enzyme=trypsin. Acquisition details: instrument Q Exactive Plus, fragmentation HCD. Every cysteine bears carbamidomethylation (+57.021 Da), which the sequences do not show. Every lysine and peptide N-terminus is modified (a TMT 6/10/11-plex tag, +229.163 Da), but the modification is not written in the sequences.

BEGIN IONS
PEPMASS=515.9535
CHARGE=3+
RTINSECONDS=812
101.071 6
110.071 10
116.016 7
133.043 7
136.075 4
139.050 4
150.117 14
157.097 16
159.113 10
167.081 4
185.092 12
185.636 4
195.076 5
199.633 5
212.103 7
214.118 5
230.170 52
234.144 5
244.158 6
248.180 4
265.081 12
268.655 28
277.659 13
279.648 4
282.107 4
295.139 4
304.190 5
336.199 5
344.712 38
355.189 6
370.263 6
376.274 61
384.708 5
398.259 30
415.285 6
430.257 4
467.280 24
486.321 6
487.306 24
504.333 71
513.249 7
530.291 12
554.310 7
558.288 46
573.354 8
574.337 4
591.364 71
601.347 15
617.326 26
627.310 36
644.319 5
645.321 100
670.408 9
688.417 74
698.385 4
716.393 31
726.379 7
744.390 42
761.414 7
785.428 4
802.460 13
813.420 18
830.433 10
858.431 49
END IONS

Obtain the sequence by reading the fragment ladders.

The precursor ion at m/z 515.9535 carries charge 3+, so its neutral mass is 1544.839 Da.

The y series goes from the C-terminus, and its starting value is water plus a proton (19.018):
y1 376.274: +357.256 = K(+229.16)
y2 504.333: +128.059 = Q
y3 591.364: +87.031 = S
y4 688.417: +97.053 = P
y5 802.460: +114.043 = N
Remaining mass between the last y ion and MH+: 743.39 = a gap (residues unknown)

Start at 1.007 (a proton) and follow the b series from the N-terminus:
b2 398.259: +397.252 = a mass that would fit A + P, after taking off the terminal +229.16
b3 558.288: +160.029 = C(+57.02)
b4 645.321: +87.033 = S
b5 744.390: +99.069 = V
b6 858.431: +114.041 = N

These singly charged ions give only part of the sequence: {397.252}CSVNPSQK.

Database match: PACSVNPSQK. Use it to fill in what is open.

Gap 397.252 -> (+229.16)-PA (397.253)
Peptide mass: 1544.839 Da (calculated).

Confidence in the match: secure, 99%
Matched peaks: b4 = 645.321, y4 = 688.417, y2 = 504.333, y3 = 591.364, y1 = 376.274, cleaved tag = 230.170, b6 = 858.431, b3 = 558.288, b5 = 744.390, y4++ = 344.712, b4-H2O = 627.310, a5 = 716.393, b2 = 398.259, a4 = 617.326, y2-NH3 = 487.306, internal-PS-CO = 157.097, y5 = 802.460, internal-PS = 185.092, a3 = 530.291, a6 = 830.433, y4-H2O = 670.408, y3-H2O = 573.354, internal-NP = 212.103, immonium C(cam) = 133.043, b5-H2O = 726.379, a2 = 370.263, immonium Q = 101.071, y2-NH3++ = 244.158, y2-H2O = 486.321, internal-VN = 214.118, y4-NH3++ = 336.199, y5-NH3 = 785.428, y3-NH3 = 574.337, internal-PS-H2O = 167.081